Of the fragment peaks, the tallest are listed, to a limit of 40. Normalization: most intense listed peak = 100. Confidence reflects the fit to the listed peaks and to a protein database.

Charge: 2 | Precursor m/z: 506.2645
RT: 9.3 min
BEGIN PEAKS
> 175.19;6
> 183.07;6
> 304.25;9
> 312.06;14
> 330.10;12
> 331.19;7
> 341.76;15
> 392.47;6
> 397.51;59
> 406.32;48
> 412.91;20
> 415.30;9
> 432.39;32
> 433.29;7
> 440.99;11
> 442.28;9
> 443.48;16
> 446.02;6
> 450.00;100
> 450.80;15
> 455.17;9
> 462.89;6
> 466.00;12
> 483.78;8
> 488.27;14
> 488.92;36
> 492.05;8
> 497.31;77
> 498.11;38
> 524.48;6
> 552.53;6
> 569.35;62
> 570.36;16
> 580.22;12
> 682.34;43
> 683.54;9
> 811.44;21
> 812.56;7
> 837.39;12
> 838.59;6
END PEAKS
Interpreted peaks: 175.19 [y(1) +R]; 304.25 [y(2) +E]; 432.39 [y(3) +Q]; 569.35 [y(4) +H]; 682.34 [y(5) +I]; 341.76 [y(5)^2]; 811.44 [y(6) +E]; 406.32 [y(6)^2]; 450.00 [y(7)^2 +S]; 330.10 [b(3) +ISE]; 443.48 [b(4) +I]; 580.22 [b(5) +H]; 837.39 [b(7) +QE]; 440.99 [y(7)-18^2]; 183.07 [b(2)-18]; 312.06 [b(3)-18]; 415.30 [y(3)-17 or a(4)]; 497.31 [precursor-18^2]; 433.29 [y(3) M+1]; 570.36 [y(4) M+1]; 683.54 [y(5) M+1]; 812.56 [y(6) M+1]
First choice: ISEIHQER, probability 99%
Error: -0.1 ppm; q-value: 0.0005

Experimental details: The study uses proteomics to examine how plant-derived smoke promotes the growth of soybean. Sample details: organism: Glycine max (soybean). Proteins were cut into peptides with trypsin. Which instrument? LTQ Orbitrap. The fragment scans are low resolution (about ±0.5 m/z).